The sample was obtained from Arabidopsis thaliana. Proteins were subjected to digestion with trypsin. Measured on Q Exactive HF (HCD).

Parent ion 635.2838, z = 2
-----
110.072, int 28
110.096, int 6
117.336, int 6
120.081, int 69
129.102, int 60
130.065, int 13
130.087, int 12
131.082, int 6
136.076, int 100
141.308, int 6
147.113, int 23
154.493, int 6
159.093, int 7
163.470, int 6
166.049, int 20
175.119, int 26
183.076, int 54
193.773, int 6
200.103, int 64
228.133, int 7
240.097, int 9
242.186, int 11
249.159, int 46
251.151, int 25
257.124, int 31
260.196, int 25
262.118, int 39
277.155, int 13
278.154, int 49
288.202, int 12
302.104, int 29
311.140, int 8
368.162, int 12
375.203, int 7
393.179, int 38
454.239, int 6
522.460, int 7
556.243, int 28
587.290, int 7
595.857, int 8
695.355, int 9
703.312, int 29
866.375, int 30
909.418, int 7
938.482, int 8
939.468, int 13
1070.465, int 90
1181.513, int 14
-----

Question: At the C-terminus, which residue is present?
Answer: Lysine, symbol K.

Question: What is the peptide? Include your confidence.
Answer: AQGFYFYDMK
Match probability: 0.99

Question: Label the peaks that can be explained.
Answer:
mz,ion
120.081,imm. F
129.102,y1-H2O
130.087,y1-NH3
136.076,imm. Y
147.113,y1
183.076,b2-NH3
200.103,b2
240.097,b3-NH3
257.124,b3
278.154,y2
311.140,FY internal
368.162,GFY internal
393.179,y3
556.243,y4
703.312,y5
866.375,y6
1070.465,y8

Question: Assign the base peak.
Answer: Peak m/z 136.076 -> imm. Y: the immonium ion of tyrosine.

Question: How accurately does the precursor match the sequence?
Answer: Theoretical m/z = 635.2841, thus error = -0.4 ppm.

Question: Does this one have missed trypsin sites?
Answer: Missed sites: 0.

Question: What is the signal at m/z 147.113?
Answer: m/z 147.113 is y1: the last residue (K), charge 1+.